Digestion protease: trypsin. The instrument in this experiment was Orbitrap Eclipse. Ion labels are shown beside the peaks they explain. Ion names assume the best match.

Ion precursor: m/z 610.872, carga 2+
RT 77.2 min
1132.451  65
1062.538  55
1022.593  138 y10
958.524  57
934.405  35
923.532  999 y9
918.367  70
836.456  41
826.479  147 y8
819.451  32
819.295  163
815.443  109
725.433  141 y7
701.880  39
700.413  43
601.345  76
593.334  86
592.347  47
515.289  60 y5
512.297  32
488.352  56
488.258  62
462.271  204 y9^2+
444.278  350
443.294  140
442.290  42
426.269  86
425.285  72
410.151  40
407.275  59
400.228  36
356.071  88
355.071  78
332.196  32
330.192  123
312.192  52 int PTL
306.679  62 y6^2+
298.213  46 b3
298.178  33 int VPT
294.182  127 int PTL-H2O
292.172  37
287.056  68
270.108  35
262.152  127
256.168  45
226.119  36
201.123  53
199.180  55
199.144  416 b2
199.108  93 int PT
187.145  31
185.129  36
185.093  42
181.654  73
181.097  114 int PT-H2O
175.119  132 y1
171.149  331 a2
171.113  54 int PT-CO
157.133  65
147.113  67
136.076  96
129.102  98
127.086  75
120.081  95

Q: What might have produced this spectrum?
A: VVVPTLPTAAPR
P(correct): 99%
Other possibilities: -
Likely also present: C(+57.02)EREEDVVDVINQAR, 3+, precursor 611.29. Ions: y4 = 488.258; y5 = 601.345; y6 = 700.413; y7 = 815.443; b6 = 819.295; b7 = 918.367; b9 = 1132.451